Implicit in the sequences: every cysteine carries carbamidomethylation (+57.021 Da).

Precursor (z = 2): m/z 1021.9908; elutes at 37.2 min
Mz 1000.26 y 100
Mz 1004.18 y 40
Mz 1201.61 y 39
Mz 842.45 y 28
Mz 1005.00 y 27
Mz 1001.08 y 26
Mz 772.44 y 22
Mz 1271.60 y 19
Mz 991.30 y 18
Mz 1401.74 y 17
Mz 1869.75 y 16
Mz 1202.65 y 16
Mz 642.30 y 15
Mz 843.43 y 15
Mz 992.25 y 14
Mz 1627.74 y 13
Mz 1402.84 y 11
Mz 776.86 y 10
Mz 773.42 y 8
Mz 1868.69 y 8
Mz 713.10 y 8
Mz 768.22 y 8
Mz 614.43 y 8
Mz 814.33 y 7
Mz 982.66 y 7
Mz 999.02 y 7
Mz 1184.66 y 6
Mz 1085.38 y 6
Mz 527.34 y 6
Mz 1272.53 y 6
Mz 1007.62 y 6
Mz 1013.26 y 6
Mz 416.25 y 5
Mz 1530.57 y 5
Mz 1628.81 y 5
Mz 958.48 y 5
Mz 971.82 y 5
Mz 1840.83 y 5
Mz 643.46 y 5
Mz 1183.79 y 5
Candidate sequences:
* TFIEEAEGSVGELNELQR plus a sodium ion in place of a proton (+21.982 Da), site not determined (prob. 90%)
Neutral mass: 2041.967 Da
Peak labels:
Mz 1000.26 y 100 ion n/a
Mz 1004.18 y 40 ion n/a
Mz 1201.61 y 39 ion y11
Mz 842.45 y 28 ion b7
Mz 1005.00 y 27 ion n/a
Mz 1001.08 y 26 ion n/a
Mz 772.44 y 22 ion y6
Mz 1271.60 y 19 ion b12
Mz 991.30 y 18 ion n/a
Mz 1401.74 y 17 ion y13
Mz 1869.75 y 16 ion n/a
Mz 1202.65 y 16 ion y11 13C
Mz 642.30 y 15 ion b5
Mz 843.43 y 15 ion b7 13C
Mz 992.25 y 14 ion n/a
Mz 1627.74 y 13 ion b15
Mz 1402.84 y 11 ion y13 13C
Mz 776.86 y 10 ion n/a
Mz 773.42 y 8 ion y6 13C
Mz 1868.69 y 8 ion b17
Mz 713.10 y 8 ion n/a
Mz 768.22 y 8 ion n/a
Mz 614.43 y 8 ion a5
Mz 814.33 y 7 ion a7
Mz 982.66 y 7 ion n/a
Mz 999.02 y 7 ion n/a
Mz 1184.66 y 6 ion y11-17
Mz 1085.38 y 6 ion b10
Mz 527.34 y 6 ion y4-18
Mz 1272.53 y 6 ion b12 13C
Mz 1007.62 y 6 ion n/a
Mz 1013.26 y 6 ion n/a
Mz 416.25 y 5 ion y3
Mz 1530.57 y 5 ion n/a
Mz 1628.81 y 5 ion b15 13C
Mz 958.48 y 5 ion y8
Mz 971.82 y 5 ion y17^2
Mz 1840.83 y 5 ion a17
Mz 643.46 y 5 ion b5 13C
Mz 1183.79 y 5 ion n/a

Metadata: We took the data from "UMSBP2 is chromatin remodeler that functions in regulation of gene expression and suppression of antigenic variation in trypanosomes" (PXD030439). The origin of the sample is Trypanosoma brucei. Cell lysate passed over TbUMSBP2 affinity column; high-salt eluates separated by SDS-PAGE, bands excised and trypsin-digested; peptides analysed by LC-MS/MS on LTQ Orbitrap. Recorded for this sample: material: cell lysate; treatment: affinity pull-down with TbUMSBP2 bait; extract: high-salt eluate, SDS-PAGE gel band, tryptic digest. Digested with trypsin. MS2 spectra: CID, acquired on LTQ Orbitrap. Low-resolution MS/MS; allow 0.5 m/z on fragment masses.